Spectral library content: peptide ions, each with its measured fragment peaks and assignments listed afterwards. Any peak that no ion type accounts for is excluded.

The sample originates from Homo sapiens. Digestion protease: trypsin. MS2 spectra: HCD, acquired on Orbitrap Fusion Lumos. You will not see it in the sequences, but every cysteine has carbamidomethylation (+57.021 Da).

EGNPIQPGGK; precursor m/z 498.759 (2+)
<peaks>
102.055 [69] a1
129.102 [107] y1-H2O
169.061 [147] b2-H2O
187.071 [86] b2
283.103 [306] b3-H2O
301.114 [105] b3
339.202 [141] int PIQ
348.705 [401] y7^2+
358.208 [999] y4
380.156 [89] b4-H2O
469.240 [242] y5-NH3
486.267 [146] y5
599.350 [143] y6
696.402 [613] y7
</peaks>
ID confidence: 99%

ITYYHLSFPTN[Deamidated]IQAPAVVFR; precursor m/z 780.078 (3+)
<peaks>
169.097 [52] int AP
171.113 [50] int AV
175.118 [78] y1
187.144 [60] a2
201.123 [165] int LS
215.139 [87] b2
242.149 [55] int IQ
314.134 [64] int PTN[Deamidated]
322.186 [79] y2
344.710 [225] y6^2+
421.255 [77] y3
520.324 [96] y4
591.361 [84] y5
678.324 [80] b5
688.413 [999] y6
759.450 [486] y7
791.407 [140] b6
860.429 [82] b7-H2O
870.483 [78] y8-NH3
878.440 [124] b7
887.507 [842] y8
1007.495 [260] b8-H2O
1025.506 [315] b8
1115.618 [142] y10
1216.664 [68] y11
1338.632 [130] b11
1451.713 [99] b12
</peaks>
ID confidence: 99%